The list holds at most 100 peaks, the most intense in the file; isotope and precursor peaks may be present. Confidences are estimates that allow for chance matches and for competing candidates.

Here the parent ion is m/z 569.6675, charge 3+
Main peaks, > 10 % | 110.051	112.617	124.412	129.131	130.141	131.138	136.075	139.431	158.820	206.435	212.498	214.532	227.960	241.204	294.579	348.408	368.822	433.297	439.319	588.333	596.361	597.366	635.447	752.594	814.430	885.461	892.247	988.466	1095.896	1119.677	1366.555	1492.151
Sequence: [+229.1629]-WTAPEAIIYGK[+229.1629]
Est. probability: 99%
Competing matches: none in contention
Mods: a TMT 6/10/11-plex tag on the N-terminus and a TMT 6/10/11-plex tag on K11; Molecular formula: C76[13C]8H129N15[15N]2O20; Calculated mass: 1705.9809 Da; Bonds covered: 5 of 10; Source protein: Tyrosine-protein kinase Src64B (Src64B, P00528); Location: 446-456
Labelled peaks: [(131.138, "reporter ion"), (588.333, "b_3"), (596.361, "y_3"), (885.461, "b_6"), (433.297, "y_2"), (136.075, "Y immonium"), (129.131, "reporter ion"), (814.430, "b_5"), (130.141, "reporter ion"), (597.366, "y_3 iso1")]

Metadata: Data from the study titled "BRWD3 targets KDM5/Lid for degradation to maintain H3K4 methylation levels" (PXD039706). Species: Drosophila melanogaster. Sample conditions: material: embryos; time: 18-24 h after egg laying; extract: anti-HA immunoprecipitation; mixed conditions: BRWD3-HA IP and Oregon-R control IP, 3 replicates each. Enzymatic digestion was performed using trypsin. Data were collected with HCD fragmentation on Orbitrap Fusion.